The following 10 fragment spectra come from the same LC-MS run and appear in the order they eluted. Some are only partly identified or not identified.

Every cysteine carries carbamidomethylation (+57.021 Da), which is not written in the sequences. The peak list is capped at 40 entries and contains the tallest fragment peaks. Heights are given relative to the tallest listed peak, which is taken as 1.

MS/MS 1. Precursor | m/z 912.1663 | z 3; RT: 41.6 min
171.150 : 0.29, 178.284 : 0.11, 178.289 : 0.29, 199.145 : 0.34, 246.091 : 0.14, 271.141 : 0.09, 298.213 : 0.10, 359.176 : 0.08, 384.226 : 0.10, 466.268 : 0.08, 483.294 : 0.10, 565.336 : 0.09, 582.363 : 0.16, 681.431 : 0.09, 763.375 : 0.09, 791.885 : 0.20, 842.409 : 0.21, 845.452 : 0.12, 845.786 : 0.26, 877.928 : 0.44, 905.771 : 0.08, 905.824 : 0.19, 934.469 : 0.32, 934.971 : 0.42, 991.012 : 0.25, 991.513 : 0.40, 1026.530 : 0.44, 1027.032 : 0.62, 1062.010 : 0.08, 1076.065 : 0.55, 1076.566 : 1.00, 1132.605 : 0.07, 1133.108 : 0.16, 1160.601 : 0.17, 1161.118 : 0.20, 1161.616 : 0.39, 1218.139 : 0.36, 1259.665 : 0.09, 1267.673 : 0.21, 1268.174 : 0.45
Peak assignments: a2 (171.150) | b2 (199.145) | internal VNG (271.141) | b3 (298.213) | internal VNGI (384.226) | b6-NH3 (565.336) | b6 (582.363) | b7 (681.431) | y14^2+ (763.375) | y15^2+ (791.885) | y16^2+ (842.409) | y25^3+ (845.452) | y25^3+ 13C (845.786) | y17^2+ (877.928) | precursor-NH3^3+ (905.824) | y18^2+ (934.469) | y18^2+ 13C (934.971) | y19^2+ (991.012) | y19^2+ 13C (991.513) | y20^2+ (1026.530) | y20^2+ 13C (1027.032) | y21^2+ (1076.065) | y21^2+ 13C (1076.566) | y22^2+ (1132.605) | y22^2+ 13C (1133.108) | y23^2+ (1161.118) | y23^2+ 13C (1161.616) | y24^2+ (1218.139) | y25^2+ (1267.673) | y25^2+ 13C (1268.174)
Peptide call: VVVNGIVALLATGGSTNHTMHLVAMAR as its M+2 isotope (confidence 90%)
Mods: none
Explained intensity: 88%
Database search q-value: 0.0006

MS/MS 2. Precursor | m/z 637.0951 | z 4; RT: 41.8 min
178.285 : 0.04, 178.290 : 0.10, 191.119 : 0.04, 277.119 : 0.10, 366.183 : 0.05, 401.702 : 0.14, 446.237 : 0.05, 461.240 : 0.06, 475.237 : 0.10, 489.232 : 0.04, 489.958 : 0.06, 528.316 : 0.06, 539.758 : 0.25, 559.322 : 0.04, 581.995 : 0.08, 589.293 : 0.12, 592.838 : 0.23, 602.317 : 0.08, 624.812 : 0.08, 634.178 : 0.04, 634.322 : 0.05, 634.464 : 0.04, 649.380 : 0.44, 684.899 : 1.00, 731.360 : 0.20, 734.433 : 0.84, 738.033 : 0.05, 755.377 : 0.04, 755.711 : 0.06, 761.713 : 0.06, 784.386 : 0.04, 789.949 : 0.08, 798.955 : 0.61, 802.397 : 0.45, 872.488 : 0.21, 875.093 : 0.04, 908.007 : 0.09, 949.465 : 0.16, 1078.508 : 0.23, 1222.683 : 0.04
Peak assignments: internal FE (277.119) | b7^2+ (366.183) | b8^2+ (401.702) | a5 (461.240) | b9^2+ (475.237) | b5 (489.232) | y13^3+ (489.958) | y9^2+ (528.316) | b10^2+ (539.758) | y15^3+ (581.995) | b11^2+ (589.293) | y10^2+ (592.838) | b6 (602.317) | b12^2+ (624.812) | y11^2+ (649.380) | y12^2+ (684.899) | b7 (731.360) | y13^2+ (734.433) | b8-H2O (784.386) | y14-H2O^2+ (789.949) | y14^2+ (798.955) | b8 (802.397) | y15^2+ (872.488) | y16^2+ (908.007) | b9 (949.465) | b10 (1078.508)
Peptide call: SGKSELEAFEVALENVRPTVE(me)VK (confidence 25%); or SGKSELEAFEVALENVR(me)PTVEVK (confidence 10%)

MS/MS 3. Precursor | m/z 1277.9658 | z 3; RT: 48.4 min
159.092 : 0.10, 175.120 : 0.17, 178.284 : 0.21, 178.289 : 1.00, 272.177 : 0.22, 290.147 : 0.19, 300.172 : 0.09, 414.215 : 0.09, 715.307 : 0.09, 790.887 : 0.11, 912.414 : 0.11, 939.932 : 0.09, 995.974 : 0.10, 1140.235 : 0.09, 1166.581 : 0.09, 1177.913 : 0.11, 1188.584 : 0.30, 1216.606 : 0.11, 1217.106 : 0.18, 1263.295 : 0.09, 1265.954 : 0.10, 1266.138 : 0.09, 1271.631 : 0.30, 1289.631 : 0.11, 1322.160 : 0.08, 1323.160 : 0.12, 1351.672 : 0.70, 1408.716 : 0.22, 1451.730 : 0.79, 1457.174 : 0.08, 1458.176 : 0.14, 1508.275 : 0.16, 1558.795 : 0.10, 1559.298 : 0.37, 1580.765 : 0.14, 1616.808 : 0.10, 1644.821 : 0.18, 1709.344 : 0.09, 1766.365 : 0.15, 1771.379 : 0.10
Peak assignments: imm W (159.092) | y1 (175.120) | a2 (272.177) | y2 (290.147) | b2 (300.172) | b3 (414.215) | b6 (715.307) | y14^2+ (790.887) | b8-NH3 (912.414) | y17^2+ (995.974) | y32^3+ (1177.913) | y10 (1188.584) | y21^2+ (1216.606) | y21^2+ 13C (1217.106) | y22^2+ (1266.138) | b23^2+ (1271.631) | y11 (1289.631) | b24^2+ (1322.160) | y23^2+ (1323.160) | y24^2+ (1351.672) | y26^2+ (1451.730) | y27^2+ (1508.275) | y28^2+ (1558.795) | y28^2+ 13C (1559.298) | y14 (1580.765) | y30^2+ (1644.821) | y31^2+ (1709.344) | y32^2+ (1766.365) | b32^2+ (1771.379)
Peptide call: WLNEGDTISIGNVTLQVLHCPGHTPGHVVFFDDR as its M+1 isotope (confidence 90%)
Mods: only the fixed ones
Explained intensity: 71%
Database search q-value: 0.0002

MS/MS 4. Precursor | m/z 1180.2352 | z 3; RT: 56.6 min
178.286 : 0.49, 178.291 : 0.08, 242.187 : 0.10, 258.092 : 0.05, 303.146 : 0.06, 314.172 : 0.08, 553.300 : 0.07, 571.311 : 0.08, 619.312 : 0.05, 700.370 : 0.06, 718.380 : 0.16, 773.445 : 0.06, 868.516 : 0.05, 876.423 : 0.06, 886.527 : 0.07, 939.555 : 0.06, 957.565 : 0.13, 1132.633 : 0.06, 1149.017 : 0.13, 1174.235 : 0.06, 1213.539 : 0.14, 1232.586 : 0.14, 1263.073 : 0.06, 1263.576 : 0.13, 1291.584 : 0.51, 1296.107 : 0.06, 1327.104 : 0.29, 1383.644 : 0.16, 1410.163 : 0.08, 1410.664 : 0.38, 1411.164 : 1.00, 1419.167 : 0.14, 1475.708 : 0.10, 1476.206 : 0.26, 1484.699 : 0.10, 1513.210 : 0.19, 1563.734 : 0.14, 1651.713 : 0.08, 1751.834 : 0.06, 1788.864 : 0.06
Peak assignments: y2 (303.146) | b6-H2O (571.311) | b8 (773.445) | b9-H2O (868.516) | b9 (886.527) | b10-H2O (939.555) | b10 (957.565) | y19^2+ (1149.017) | precursor-H2O^3+ (1174.235) | y20^2+ (1213.539) | y21^2+ (1263.073) | y21^2+ 13C (1263.576) | y22^2+ (1291.584) | y23^2+ (1327.104) | y24^2+ (1383.644) | y25-H2O^2+ (1410.163) | y25^2+ (1419.167) | y26^2+ (1475.708) | y26^2+ 13C (1476.206) | y14 (1651.713)
Peptide call: TSSLSILAIAGVEPYQEKPGEEYM(ox)NEAQLAHF (confidence 75%); or TSSLSILAIAGVEPYQEKP(ox)GEEYMNEAQLAHF (confidence 15%)

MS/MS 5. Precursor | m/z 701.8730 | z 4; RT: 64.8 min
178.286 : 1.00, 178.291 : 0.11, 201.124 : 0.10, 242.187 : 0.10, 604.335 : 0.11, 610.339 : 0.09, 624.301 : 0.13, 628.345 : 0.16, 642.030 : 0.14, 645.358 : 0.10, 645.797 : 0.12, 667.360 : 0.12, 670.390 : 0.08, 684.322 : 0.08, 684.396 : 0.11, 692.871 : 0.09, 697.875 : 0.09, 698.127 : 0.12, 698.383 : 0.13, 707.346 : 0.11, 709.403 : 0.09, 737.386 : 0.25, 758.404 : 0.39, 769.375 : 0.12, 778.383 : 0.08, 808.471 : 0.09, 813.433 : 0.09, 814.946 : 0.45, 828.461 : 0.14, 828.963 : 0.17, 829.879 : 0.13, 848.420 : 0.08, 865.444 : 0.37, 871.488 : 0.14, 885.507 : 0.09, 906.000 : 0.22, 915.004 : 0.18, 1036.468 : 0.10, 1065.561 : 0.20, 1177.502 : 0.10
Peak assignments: -
Peptide call: none found

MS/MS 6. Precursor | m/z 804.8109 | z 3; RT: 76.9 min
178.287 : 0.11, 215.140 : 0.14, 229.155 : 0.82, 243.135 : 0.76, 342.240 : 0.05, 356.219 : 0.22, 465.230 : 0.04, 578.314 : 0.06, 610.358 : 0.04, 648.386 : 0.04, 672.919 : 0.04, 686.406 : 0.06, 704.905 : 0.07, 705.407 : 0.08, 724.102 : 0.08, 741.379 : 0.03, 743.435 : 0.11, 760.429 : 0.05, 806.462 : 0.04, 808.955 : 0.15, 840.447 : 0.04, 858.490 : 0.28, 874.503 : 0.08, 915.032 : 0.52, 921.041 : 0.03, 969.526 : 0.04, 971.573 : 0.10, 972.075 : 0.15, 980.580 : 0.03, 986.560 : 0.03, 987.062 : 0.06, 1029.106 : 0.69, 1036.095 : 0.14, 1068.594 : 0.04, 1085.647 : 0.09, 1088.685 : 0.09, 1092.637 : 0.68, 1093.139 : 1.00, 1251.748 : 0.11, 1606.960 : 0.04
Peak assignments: a2 (215.140) | y2 (229.155) | b2 (243.135) | y3 (342.240) | b3 (356.219) | internal PHMV (465.230) | internal PHMVI (578.314) | b12^2+ (672.919) | y18^3+ (686.406) | y19^3+ (724.102) | y13-H2O^2+ (760.429) | y7 (806.462) | y15^2+ (874.503) | b16^2+ (921.041) | y8 (969.526) | y17-H2O^2+ (971.573) | y17-NH3^2+ (972.075) | y17^2+ (980.580) | b17^2+ (986.560) | b17^2+ 13C (987.062) | y18^2+ (1029.106) | b18^2+ (1036.095) | y9 (1068.594) | y19^2+ (1085.647) | b19^2+ (1092.637) | b19^2+ 13C (1093.139) | b14 (1606.960)
Peptide call: IEIPVLPLRDVVVYPHMVIPL (confidence 99%)
Mods: none
Explained intensity: 77%
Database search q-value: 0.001

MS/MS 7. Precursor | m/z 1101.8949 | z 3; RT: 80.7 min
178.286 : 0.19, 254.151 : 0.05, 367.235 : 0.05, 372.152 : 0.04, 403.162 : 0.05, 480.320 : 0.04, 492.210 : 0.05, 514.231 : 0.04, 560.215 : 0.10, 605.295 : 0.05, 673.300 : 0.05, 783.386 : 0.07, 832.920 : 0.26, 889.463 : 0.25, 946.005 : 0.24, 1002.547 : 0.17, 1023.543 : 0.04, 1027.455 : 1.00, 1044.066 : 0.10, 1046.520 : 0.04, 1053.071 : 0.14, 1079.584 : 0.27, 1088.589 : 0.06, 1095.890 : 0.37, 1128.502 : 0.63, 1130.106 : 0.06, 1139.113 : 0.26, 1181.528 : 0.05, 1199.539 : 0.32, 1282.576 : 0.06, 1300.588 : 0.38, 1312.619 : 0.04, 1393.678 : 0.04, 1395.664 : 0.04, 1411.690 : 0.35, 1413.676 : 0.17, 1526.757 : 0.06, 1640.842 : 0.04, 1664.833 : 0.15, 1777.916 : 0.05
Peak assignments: internal VPG (254.151) | internal PGVL (367.235) | y3 (372.152) | b3-H2O (403.162) | internal PGVLL (480.320) | b4 (492.210) | y9^2+ (514.231) | y5 (560.215) | b5 (605.295) | y6 (673.300) | b14^2+ (783.386) | b15^2+ (832.920) | b16^2+ (889.463) | b17^2+ (946.005) | b18^2+ (1002.547) | y9 (1027.455) | b19-H2O^2+ (1044.066) | b9 (1046.520) | b19^2+ (1053.071) | b20-H2O^2+ (1079.584) | b20^2+ (1088.589) | precursor-H2O^3+ (1095.890) | y10 (1128.502) | b21-H2O^2+ (1130.106) | b21^2+ (1139.113) | y11-H2O (1181.528) | y11 (1199.539) | y12-H2O (1282.576) | y12 (1300.588) | b11 (1312.619) | b12-H2O (1393.678) | y13-H2O (1395.664) | b12 (1411.690) | y13 (1413.676) | y14 (1526.757) | b15 (1664.833) | b16 (1777.916)
Peptide call: EYQAIEQLAEHVPGVLLLTATPEQLGMESH (confidence 98%)
Mods: none
Explained intensity: 96%
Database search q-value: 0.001

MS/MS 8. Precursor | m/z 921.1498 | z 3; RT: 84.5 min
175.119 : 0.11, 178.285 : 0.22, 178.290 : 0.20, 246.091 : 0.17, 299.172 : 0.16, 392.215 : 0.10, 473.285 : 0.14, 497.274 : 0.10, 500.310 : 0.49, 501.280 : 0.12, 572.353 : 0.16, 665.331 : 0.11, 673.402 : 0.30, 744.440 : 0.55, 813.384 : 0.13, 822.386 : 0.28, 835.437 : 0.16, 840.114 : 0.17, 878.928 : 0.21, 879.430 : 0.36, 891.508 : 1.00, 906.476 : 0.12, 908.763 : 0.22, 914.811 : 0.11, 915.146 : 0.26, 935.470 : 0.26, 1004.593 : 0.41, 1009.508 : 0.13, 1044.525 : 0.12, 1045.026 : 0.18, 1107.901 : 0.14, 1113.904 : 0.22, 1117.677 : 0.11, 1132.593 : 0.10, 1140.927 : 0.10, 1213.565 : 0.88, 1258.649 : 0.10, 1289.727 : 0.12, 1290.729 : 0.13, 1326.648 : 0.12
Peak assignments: y1 (175.119) | b3 (299.172) | y4 (473.285) | y5 (572.353) | y6 (673.402) | y7 (744.440) | b15-H2O^2+ (813.384) | b15^2+ (822.386) | b16^2+ (878.928) | b16^2+ 13C (879.430) | y8 (891.508) | precursor-H2O^3+ (914.811) | precursor-NH3^3+ (915.146) | b17^2+ (935.470) | y9 (1004.593) | b19^2+ (1044.525) | b19^2+ 13C (1045.026) | y10 (1117.677) | y12 (1289.727) | y12 13C (1290.729)
Peptide call: QAVVDQAKLEEEMGDLLFATVNLAR as its M+1 isotope (confidence 90%)
Mods: none
Explained intensity: 56%
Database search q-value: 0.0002

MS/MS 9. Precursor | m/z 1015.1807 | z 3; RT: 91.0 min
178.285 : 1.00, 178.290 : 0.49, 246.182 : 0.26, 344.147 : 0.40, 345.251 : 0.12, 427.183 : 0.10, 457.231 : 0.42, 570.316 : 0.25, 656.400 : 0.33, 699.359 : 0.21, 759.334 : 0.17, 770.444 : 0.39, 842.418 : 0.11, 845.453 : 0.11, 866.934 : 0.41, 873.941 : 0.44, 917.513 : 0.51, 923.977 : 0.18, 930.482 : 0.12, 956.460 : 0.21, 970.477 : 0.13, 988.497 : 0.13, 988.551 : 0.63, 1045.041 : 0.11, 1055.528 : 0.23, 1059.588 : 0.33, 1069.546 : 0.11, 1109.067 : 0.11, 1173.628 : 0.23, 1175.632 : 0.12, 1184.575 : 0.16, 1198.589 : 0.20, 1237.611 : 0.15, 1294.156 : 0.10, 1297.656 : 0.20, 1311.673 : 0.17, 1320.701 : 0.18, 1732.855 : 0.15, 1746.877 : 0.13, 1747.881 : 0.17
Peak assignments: y2 (246.182) | b3 (344.147) | y3 (345.251) | b4 (457.231) | b5 (570.316) | y6 (656.400) | b6 (699.359) | y7 (770.444) | b7 (842.418) | y16^2+ (866.934) | y8 (917.513) | b9 (970.477) | y9 (988.551) | y10 (1059.588) | b10 (1069.546) | y11 (1173.628) | b11 (1198.589) | y23^2+ (1237.611) | y24^2+ (1294.156) | b12 (1311.673) | y12 (1320.701) | y16 (1732.855)
Peptide call: DDLLLEE(me)GAVELPEGEFNAAFNPE(me)AVVK (confidence 40%); or DDLLLEEGAVELPEGE(me)FNAAFNPE(me)AVVK (confidence 20%); or DDLLLEEGAVELPE(me)GEFNAAFNPE(me)AVVK (confidence 20%)

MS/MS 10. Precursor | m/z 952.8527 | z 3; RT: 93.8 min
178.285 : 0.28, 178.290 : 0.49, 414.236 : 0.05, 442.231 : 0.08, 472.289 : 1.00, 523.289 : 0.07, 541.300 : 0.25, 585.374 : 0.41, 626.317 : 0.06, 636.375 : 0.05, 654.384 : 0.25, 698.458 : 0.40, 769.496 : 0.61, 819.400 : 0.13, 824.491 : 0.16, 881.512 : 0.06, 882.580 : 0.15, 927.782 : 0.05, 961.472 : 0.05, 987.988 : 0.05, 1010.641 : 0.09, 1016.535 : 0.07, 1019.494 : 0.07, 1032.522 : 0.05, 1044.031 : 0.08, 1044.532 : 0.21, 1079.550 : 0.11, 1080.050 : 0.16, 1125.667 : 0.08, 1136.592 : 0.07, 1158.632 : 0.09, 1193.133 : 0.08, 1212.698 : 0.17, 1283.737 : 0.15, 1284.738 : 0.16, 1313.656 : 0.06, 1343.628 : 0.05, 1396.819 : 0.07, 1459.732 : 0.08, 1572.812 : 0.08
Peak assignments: a5 (414.236) | b5 (442.231) | y4 (472.289) | b6-H2O (523.289) | b6 (541.300) | y5 (585.374) | b7-H2O (636.375) | b7 (654.384) | y6 (698.458) | y7 (769.496) | b9 (824.491) | b10 (881.512) | y8 (882.580) | y9 (1010.641) | y19^2+ (1016.535) | y10 (1125.667) | y11 (1212.698) | y12 (1283.737) | y12 13C (1284.738) | y13 (1396.819) | b15 (1459.732) | b16 (1572.812)
Peptide call: SGSPLVIGLGMGENFIASDQLALLPVTR as its M+1 isotope (confidence 90%)
Mods: none
Explained intensity: 68%

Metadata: Derived from Escherichia coli. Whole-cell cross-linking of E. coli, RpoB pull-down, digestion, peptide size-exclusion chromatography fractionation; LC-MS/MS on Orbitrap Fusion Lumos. Recorded for this sample: fraction: peptide SEC fraction 6. Proteins were proteolysed with trypsin. Mass spectrometer Orbitrap Fusion Lumos, fragmentation HCD.